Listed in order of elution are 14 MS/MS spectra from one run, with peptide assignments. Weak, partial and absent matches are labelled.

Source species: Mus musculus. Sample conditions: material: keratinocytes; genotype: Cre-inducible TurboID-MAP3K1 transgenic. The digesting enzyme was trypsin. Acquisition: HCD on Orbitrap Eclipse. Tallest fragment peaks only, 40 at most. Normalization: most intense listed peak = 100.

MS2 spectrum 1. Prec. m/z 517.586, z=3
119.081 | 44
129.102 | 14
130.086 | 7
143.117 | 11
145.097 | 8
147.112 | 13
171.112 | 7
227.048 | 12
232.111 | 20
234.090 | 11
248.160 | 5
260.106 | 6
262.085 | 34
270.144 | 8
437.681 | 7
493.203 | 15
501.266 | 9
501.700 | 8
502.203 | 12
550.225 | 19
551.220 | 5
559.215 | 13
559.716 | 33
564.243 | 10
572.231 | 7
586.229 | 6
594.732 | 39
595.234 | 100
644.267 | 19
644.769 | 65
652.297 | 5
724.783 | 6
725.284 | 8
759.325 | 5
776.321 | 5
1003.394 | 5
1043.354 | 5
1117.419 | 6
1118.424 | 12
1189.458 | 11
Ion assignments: 147.11 (y1+), 248.16 (y2+), 501.27 (y8++), 550.23 (b4+), 776.32 (b6+), 652.30 (b10++), 129.10 (y1-H2O+), 130.09 (y1-NH3+)
Leading candidate: RYDDPEVQKD(+57.02)TK
Estimated probability: 0.25
Other possibilities: RYDDPEVQK(+57.02)DTK (confidence 0.10); anything else (confidence 0.65)
The peaks do not settle the modification site.

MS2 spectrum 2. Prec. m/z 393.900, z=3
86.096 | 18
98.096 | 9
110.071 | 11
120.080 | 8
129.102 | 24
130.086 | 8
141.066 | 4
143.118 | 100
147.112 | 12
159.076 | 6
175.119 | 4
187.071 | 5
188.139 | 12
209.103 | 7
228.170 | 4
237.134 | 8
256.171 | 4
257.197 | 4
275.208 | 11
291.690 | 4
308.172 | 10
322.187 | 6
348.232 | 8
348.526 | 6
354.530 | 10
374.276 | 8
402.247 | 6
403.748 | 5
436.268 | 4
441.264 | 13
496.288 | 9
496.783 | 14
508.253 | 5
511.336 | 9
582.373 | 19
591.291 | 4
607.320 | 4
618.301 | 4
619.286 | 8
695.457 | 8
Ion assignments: 147.11 (y1+), 275.21 (y2+), 374.28 (y3+), 511.34 (y4+), 256.17 (y4++), 582.37 (y5+), 291.69 (y5++), 695.46 (y6+), 348.23 (y6++), 441.26 (y8++), 129.10 (y1-H2O+), 130.09 (y1-NH3+), 257.20 (y2-H2O+), 403.75 (y7-H2O++), 496.29 (y9-H2O++), 496.78 (y9-NH3++), 143.12 (a1+), 159.08 (internal GE-CO), 187.07 (internal GE), 209.10 (internal AH), 228.17 (internal VK), 237.13 (internal HV), 308.17 (internal AHV), 322.19 (internal IAH), 436.27 (internal AHVK), 86.10 (Imm-L/I), 110.07 (Imm-H)
Leading candidate: (+57.02)-LQGEIAHVKK
Estimated probability: 0.75
Other possibilities: anything else (confidence 0.25)

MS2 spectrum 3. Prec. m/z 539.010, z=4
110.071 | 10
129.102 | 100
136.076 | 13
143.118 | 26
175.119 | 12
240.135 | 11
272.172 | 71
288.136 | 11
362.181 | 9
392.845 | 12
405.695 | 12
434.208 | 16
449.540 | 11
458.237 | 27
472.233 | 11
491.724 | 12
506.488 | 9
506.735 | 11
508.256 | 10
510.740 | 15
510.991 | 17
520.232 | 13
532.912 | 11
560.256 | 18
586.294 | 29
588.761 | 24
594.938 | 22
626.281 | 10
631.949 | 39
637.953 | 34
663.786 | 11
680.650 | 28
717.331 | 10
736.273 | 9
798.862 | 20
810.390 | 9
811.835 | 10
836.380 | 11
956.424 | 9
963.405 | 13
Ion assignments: no ion series assigned
Leading candidate: no reliable match

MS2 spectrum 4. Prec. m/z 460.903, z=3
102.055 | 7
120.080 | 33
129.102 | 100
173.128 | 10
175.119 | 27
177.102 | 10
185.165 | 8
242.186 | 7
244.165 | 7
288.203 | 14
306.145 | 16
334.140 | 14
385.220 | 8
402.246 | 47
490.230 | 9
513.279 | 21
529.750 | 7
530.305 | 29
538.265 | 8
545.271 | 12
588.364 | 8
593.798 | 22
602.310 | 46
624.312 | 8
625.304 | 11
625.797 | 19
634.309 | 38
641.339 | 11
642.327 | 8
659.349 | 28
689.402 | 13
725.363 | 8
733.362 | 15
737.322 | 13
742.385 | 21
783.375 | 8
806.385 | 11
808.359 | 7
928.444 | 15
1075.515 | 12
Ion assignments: 175.12 (y1+), 288.20 (y2+), 402.25 (y3+), 530.31 (y4+), 659.35 (y5+), 806.39 (y6+), 634.31 (y9++), 242.19 (b2+), 490.23 (b7++), 385.22 (y3-NH3+), 513.28 (y4-NH3+), 641.34 (y5-H2O+), 642.33 (y5-NH3+), 742.39 (y6-CH4SO+), 928.44 (y7-CH4SO+), 1075.52 (y8-CH4SO+), 602.31 (y9-CH4SO++), 625.30 (y9-H2O++), 625.80 (y9-NH3++), 306.15 (internal FE(+57.02)-CO), 334.14 (internal FE(+57.02)), 102.06 (Imm-E), 120.08 (Imm-F)
Leading candidate: IKFE(+57.02)M(+15.99)EQNLR
Estimated probability: 0.70
Other possibilities: anything else (confidence 0.30)

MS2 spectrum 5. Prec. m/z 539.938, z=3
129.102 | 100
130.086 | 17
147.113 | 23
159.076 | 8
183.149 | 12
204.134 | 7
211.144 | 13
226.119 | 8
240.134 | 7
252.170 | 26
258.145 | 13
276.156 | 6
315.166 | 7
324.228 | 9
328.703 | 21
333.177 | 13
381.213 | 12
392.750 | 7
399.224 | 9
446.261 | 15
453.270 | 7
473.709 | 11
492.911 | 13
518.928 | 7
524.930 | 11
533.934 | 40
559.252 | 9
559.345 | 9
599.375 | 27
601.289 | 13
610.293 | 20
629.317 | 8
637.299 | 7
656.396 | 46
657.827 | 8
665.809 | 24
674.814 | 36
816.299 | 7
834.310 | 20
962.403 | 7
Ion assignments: 147.11 (y1+), 276.16 (y2+), 599.38 (y5+), 258.15 (b2+), 129.10 (y1-H2O+), 130.09 (y1-NH3+), 240.13 (b2-H2O+), 533.93 (precursor-H2O+++), 324.23 (internal PII), 453.27 (internal PIIT(+27.99))
Leading candidate: KELENMC(+57.02)NPIIT(+27.99)K
Estimated probability: 0.40
Other possibilities: anything else (confidence 0.60)

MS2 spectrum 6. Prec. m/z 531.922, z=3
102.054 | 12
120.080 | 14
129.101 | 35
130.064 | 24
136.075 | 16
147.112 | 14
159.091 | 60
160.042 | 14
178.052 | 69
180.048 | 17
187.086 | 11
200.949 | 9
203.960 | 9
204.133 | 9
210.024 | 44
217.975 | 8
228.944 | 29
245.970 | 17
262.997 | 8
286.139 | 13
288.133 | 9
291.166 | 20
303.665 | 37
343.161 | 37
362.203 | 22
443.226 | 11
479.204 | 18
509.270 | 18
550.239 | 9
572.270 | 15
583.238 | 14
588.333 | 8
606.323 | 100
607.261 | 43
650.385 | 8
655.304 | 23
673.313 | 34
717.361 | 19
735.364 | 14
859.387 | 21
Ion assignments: 147.11 (y1+), 204.13 (y2+), 291.17 (y3+), 362.20 (y4+), 509.27 (y5+), 606.32 (y6+), 303.67 (y6++), 735.36 (y7+), 443.23 (b4+), 572.27 (b5+), 673.31 (b6+), 859.39 (b7+), 129.10 (y1-H2O+), 717.36 (y7-H2O+), 655.30 (b6-H2O+), 288.13 (internal TW), 102.05 (Imm-E), 120.08 (Imm-F), 159.09 (Imm-W)
Leading candidate: KAAD(+57.02)ETWEPFASGK
Estimated probability: 0.40
Other possibilities: (+57.02)-KAADETWEPFASGK (confidence 0.20); KAADE(+57.02)TWEPFASGK (confidence 0.05); anything else (confidence 0.35)
The peaks do not settle the modification site.

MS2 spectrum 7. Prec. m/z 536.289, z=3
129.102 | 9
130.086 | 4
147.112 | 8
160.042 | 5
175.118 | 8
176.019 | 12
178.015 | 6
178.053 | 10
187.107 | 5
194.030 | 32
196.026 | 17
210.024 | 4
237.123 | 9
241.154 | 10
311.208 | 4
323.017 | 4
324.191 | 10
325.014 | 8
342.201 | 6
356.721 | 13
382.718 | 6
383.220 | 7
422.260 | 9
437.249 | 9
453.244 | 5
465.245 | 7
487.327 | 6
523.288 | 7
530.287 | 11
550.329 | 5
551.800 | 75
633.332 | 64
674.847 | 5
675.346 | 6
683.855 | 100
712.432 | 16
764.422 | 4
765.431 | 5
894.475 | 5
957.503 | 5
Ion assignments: 175.12 (y1+), 422.26 (y7++), 523.29 (y9++), 551.80 (y10++), 633.33 (y11++), 683.86 (y12++), 241.15 (b2+), 342.20 (b3+), 674.85 (y12-H2O++), 675.35 (y12-NH3++), 324.19 (b3-H2O+), 530.29 (precursor-H2O+++)
Leading candidate: (+27.99)-LVTYGSDRAEALKR
Estimated probability: 0.85
Other possibilities: anything else (confidence 0.15)
From protein: Propionyl-CoA carboxylase alpha chain, mitochondrial (Pcca, Q91ZA3)
Position in protein: 448-461
Protein's organism: Mus musculus

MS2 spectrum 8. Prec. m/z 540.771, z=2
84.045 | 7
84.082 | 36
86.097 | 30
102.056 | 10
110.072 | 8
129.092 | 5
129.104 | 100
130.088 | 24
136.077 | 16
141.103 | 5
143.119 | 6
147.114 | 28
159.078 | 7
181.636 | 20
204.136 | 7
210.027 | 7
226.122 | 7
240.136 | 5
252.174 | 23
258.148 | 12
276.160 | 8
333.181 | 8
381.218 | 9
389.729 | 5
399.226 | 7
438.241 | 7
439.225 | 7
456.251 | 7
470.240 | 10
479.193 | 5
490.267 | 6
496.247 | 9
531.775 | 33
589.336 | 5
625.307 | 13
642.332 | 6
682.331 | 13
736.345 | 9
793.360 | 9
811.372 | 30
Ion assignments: 147.11 (y1+), 276.16 (y2+), 439.23 (y3+), 625.31 (y4+), 682.33 (y5+), 811.37 (y6+), 399.23 (b3+), 456.25 (b4+), 642.33 (b5+), 130.09 (y1-NH3+), 258.15 (y2-H2O+), 793.36 (y6-H2O+), 252.17 (b2-H2O+), 381.22 (b3-H2O+), 438.24 (b4-H2O+), 129.10 (a1+), 531.78 (precursor-H2O++), 84.05 (Imm-E-H2O), 84.08 (Imm-K-NH3), 86.10 (Imm-L/I), 102.06 (Imm-E), 136.08 (Imm-Y)
Leading candidate: (+27.99)-KIEGWYEK
Estimated probability: 0.80
Other possibilities: anything else (confidence 0.20)

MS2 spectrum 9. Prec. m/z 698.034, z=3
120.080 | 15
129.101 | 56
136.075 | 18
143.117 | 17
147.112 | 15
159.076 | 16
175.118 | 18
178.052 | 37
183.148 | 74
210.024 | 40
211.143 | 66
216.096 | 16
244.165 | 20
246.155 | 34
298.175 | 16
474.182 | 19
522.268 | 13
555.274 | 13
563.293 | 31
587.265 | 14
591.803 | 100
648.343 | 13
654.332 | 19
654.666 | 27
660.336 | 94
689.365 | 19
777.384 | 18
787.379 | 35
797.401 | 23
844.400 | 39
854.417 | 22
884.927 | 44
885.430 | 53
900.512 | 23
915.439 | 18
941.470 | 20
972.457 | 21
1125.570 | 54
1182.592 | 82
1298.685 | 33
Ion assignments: 175.12 (y1+), 246.16 (y2+), 522.27 (y4+), 787.38 (y6+), 844.40 (y7+), 972.46 (y8+), 1182.59 (y10+), 591.80 (y10++), 648.34 (y11++), 777.38 (y13++), 884.93 (y15++), 941.47 (y16++), 660.34 (y17+++), 211.14 (b2+), 797.40 (b7+), 183.15 (a2+), 216.10 (internal SQ), 298.18 (internal PLS), 474.18 (internal SQEE), 555.27 (internal PLSQE), 120.08 (Imm-F), 885.43 (y15++ M+1)
Leading candidate: IPLSQEEIPLQGH(+57.02)AFEAR
Estimated probability: 0.70
Other possibilities: anything else (confidence 0.30)

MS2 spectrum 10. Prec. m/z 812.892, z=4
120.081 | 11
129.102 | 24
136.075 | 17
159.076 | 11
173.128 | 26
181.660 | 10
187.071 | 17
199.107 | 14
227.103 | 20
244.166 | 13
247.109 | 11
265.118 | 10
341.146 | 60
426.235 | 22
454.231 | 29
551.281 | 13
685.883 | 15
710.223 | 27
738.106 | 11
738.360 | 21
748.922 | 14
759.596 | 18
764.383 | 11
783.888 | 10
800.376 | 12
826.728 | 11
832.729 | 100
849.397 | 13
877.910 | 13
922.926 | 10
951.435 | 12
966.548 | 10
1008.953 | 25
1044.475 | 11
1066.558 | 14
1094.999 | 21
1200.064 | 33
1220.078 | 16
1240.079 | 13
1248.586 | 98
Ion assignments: 849.40 (y14++), 922.93 (y15++), 1008.95 (y16++), 1044.48 (y17++), 1095.00 (y18++), 1200.06 (y20++), 800.38 (y20+++), 1248.59 (y21++), 832.73 (y21+++), 951.44 (y24+++), 738.11 (y25++++), 187.07 (b2+), 129.10 (y1-H2O+), 1240.08 (b22-H2O++), 159.08 (a2+), 199.11 (internal PE-CO), 227.10 (internal PE), 341.15 (internal PEN), 454.23 (internal IPEN), 551.28 (internal PENLP), 120.08 (Imm-F), 136.08 (Imm-Y), 738.36 (y25++++ M+1)
Leading candidate: DAIPENLPPLTAD(+57.02)FAEDKDVC(+57.02)KNYQEAK
Estimated probability: 0.10
Other possibilities: DAIPENLPPLTADFAEDKDVC(+57.02)KNYQE(+57.02)AK (confidence 0.05); DAIPENLPPLTADFAEDKD(+57.02)VC(+57.02)KNYQEAK (confidence 0.05); DAIPENLPPLTADFAED(+57.02)KDVC(+57.02)KNYQEAK (confidence 0.05); anything else (confidence 0.75)
The peaks do not settle the modification site.

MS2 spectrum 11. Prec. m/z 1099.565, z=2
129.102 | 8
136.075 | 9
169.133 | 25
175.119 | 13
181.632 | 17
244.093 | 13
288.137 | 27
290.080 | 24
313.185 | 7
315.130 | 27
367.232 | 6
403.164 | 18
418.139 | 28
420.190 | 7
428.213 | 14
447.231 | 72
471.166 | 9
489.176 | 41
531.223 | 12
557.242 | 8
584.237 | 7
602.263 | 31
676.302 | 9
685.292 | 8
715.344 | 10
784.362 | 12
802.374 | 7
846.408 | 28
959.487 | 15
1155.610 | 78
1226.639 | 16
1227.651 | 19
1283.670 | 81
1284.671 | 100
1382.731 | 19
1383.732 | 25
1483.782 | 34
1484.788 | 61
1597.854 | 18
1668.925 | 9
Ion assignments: 175.12 (y1+), 447.23 (y5+), 676.30 (y7+), 846.41 (y9+), 959.49 (y10+), 1155.61 (y12+), 1226.64 (y13+), 1283.67 (y14+), 1382.73 (y15+), 1483.78 (y16+), 288.14 (b2+), 403.16 (b3+), 531.22 (b4+), 602.26 (b5+), 715.34 (b6+), 129.10 (a1+), 244.09 (internal DQ), 313.19 (internal QAI), 315.13 (internal DQA), 367.23 (internal PVIG), 428.21 (internal DQAI), 1227.65 (y13+ M+1), 1284.67 (y14+ M+1), 1383.73 (y15+ M+1), 1484.79 (y16+ M+1)
Leading candidate: (+43.01)-IMDQAITVGAPVIGLNDSGGAR
Estimated probability: 0.85
Other possibilities: anything else (confidence 0.15)
From protein: Propionyl-CoA carboxylase beta chain, mitochondrial (Pccb, Q99MN9)
Position in protein: 146-167
Protein's organism: Mus musculus

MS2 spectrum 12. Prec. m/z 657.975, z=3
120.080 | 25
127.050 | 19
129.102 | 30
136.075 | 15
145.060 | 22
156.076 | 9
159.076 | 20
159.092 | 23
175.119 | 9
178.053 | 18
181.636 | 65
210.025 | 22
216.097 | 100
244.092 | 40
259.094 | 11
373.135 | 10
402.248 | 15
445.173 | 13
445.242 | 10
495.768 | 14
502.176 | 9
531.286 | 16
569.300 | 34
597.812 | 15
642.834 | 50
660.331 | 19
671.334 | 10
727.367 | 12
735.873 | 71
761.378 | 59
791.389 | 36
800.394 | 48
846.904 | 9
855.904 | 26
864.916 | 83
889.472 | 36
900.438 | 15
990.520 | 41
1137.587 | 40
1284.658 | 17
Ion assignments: 175.12 (y1+), 402.25 (y3+), 531.29 (y4+), 660.33 (y5+), 761.38 (y6+), 889.47 (y7+), 445.24 (y7++), 990.52 (y8+), 495.77 (y8++), 1137.59 (y9+), 569.30 (y9++), 1284.66 (y10+), 642.83 (y10++), 735.87 (y11++), 800.39 (y12++), 864.92 (y13++), 900.44 (y14++), 244.09 (b2+), 373.14 (b3+), 502.18 (b4+), 727.37 (y11-NH3++), 791.39 (y12-H2O++), 855.90 (y13-H2O++), 145.06 (a1+), 216.10 (a2+), 259.09 (internal EE), 445.17 (internal EEW), 120.08 (Imm-F), 159.09 (Imm-W)
Leading candidate: D(+57.02)AEEWFFTKTEELNR
Estimated probability: 0.45
Other possibilities: (+57.02)-DAEEWFFTKTEELNR (confidence 0.40)
The peaks do not settle the modification site.

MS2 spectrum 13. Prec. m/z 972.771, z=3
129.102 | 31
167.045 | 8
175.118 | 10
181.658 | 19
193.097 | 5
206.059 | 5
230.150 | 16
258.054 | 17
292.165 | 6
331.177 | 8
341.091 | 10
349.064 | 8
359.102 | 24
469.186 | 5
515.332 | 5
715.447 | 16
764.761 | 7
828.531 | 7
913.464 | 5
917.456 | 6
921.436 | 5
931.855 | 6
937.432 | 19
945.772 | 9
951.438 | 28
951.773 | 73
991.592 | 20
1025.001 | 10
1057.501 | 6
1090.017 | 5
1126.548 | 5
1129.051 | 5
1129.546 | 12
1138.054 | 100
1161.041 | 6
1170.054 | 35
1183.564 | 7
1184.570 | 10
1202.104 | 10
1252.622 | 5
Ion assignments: 175.12 (y1+), 515.33 (y4+), 715.45 (y6+), 828.53 (y7+), 991.59 (y8+), 1170.05 (y19++), 349.06 (b2+), 1138.05 (y19-CH4SO++), 1161.04 (y19-H2O++), 951.44 (precursor-CH4SO+++), 951.77 (precursor-CH4SO+++ M+1)
Leading candidate: (+27.99)-C(+57.02)C(+57.02)TKPESERM(+15.99)PC(+57.02)TEDYLSLILNR
Estimated probability: 0.35
Other possibilities: anything else (confidence 0.65)

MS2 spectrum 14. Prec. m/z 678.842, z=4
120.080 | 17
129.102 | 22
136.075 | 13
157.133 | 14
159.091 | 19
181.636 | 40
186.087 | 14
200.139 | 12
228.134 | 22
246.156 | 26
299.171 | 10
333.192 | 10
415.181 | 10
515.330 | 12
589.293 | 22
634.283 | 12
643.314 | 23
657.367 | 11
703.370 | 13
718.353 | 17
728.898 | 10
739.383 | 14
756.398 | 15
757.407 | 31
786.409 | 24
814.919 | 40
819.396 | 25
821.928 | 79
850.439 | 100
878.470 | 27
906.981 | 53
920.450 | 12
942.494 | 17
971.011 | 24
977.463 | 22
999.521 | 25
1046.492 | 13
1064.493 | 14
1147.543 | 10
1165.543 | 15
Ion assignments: 246.16 (y2+), 657.37 (y11++), 757.41 (y13++), 814.92 (y14++), 850.44 (y15++), 906.98 (y16++), 942.49 (y17++), 999.52 (y18++), 299.17 (internal ANL)
Leading candidate: QC(+57.02)ANLQNAIADAEQRGELALKD(+57.02)AR
Estimated probability: 0.15
Other possibilities: QC(+57.02)ANLQNAIADAEQRGE(+57.02)LALKDAR (confidence 0.15); QC(+57.02)ANLQNAIADAEQRGELALK(+57.02)DAR (confidence 0.05); anything else (confidence 0.65)
The peaks do not settle the modification site.